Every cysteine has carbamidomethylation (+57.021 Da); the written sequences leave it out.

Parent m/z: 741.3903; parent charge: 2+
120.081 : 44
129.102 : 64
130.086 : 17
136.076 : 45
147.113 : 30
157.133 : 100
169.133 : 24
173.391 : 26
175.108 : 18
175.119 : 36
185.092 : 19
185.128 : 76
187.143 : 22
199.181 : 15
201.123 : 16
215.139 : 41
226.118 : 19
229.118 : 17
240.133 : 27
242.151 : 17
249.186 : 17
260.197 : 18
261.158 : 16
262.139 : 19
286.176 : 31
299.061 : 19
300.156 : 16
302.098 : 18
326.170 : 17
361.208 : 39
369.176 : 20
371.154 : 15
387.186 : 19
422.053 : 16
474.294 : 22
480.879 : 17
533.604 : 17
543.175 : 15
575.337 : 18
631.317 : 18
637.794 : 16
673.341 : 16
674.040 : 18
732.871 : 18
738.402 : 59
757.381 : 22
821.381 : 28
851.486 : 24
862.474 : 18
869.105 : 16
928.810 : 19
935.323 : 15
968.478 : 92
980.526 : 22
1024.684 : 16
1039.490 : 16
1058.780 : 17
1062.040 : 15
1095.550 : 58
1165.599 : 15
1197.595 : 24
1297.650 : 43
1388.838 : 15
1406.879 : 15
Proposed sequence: ALTTDEIYTIVDK
Posterior probability: 0.99
Elemental formula: C66H108N14O24 | Matched intensity: 41% | Backbone bonds with an ion: 11 of 12
Ions assigned:
* 129.102 = y1-H2O
* 130.086 = y1-NH3
* 136.076 = imm(Y)
* 147.113 = y1
* 157.133 = a2
* 185.128 = b2
* 262.139 = y2
* 286.176 = b3
* 361.208 = y3
* 474.294 = y4
* 575.337 = y5
* 732.871 = p-NH3++
* 738.402 = y6
* 851.486 = y7
* 980.526 = y8
* 1095.550 = y9
* 1297.650 = y11

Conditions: Experimental condition: organism: human gut microbiota; material: fecal microbes (stool). Proteins were digested with trypsin. Measured on Orbitrap Fusion (HCD).